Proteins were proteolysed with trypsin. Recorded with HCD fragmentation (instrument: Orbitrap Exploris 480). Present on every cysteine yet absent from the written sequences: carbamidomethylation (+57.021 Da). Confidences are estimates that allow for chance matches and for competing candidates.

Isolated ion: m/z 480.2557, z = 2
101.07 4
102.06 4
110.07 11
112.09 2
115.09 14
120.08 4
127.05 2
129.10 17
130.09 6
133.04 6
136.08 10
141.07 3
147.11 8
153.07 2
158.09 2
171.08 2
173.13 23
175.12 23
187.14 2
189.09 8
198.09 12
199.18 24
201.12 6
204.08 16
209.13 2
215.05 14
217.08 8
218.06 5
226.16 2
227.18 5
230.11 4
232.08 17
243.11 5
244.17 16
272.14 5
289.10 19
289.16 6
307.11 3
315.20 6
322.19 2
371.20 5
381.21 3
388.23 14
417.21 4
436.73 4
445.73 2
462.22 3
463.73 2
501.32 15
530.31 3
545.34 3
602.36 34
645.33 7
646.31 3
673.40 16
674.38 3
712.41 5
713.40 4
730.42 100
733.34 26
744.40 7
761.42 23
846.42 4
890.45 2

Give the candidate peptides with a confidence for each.
IISSEDAPK - confident

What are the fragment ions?
y1+ 147.11; y2+ 244.17; y3+ 315.20; y6+ 646.31; y7+ 733.34; y8+ 846.42; b2+ 227.18; y1-H2O+ 129.10; y1-NH3+ 130.09; y2-H2O+ 226.16; a2+ 199.18; imm E 102.06
Likely interfering peptide: ACGATIVNR (2+, m/z 481.25): y1+ 175.12; b2+ 232.08; b3+ 289.10; y2+ 289.16; y3+ 388.23; y4+ 501.32; y5+ 602.36; y6+ 673.40; y7+ 730.42; y8+ 890.45